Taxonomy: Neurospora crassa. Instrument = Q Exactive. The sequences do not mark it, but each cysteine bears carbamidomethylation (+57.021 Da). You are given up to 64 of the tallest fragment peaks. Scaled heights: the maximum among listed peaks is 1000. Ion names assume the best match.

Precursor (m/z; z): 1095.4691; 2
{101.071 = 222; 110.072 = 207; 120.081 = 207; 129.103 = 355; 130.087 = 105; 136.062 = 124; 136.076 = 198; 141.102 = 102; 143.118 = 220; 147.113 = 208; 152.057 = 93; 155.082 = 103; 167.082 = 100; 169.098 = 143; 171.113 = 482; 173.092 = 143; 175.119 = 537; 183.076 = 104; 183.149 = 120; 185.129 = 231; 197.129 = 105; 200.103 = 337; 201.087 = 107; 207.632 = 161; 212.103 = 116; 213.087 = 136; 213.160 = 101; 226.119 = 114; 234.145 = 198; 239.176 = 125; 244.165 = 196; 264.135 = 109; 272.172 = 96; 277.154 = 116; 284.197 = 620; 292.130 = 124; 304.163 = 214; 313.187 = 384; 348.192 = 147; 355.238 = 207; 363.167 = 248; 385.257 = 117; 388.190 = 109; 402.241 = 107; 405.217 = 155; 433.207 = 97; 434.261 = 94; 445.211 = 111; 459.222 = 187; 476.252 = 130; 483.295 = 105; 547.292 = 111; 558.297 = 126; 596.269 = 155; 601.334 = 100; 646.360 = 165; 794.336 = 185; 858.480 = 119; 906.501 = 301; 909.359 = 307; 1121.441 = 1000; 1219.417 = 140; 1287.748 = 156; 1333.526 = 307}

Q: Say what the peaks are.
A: 175.119 is y1+, 304.163 is y2+, 433.207 is y3+, 596.269 is y4+, 1219.417 is y9+, 171.113 is b2+, 284.197 is b3+, 355.238 is b4+, 483.295 is b5+, 646.360 is b6+, 794.336 is y6-H3PO4+, 909.359 is y7-H3PO4+, 1121.441 is y9-H3PO4+, 1333.526 is y11-H3PO4+, 143.118 is a2+, 313.187 is internal-LAQ, 363.167 is internal-AQY, 405.217 is internal-QYL, 476.252 is internal-LAQY, 101.071 is imm Q, 136.076 is imm Y

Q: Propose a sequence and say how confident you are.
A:
#1 AVLAQYLPDPDDS[Phospho]EYEER	99%

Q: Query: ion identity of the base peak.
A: mz=1121.441; ion=y9-H3PO4+; description=the last 9 residues (PDDSEYEER), charge 1+ after loss of phosphoric acid

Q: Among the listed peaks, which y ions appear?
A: y1, y2, y3, y4 and y9.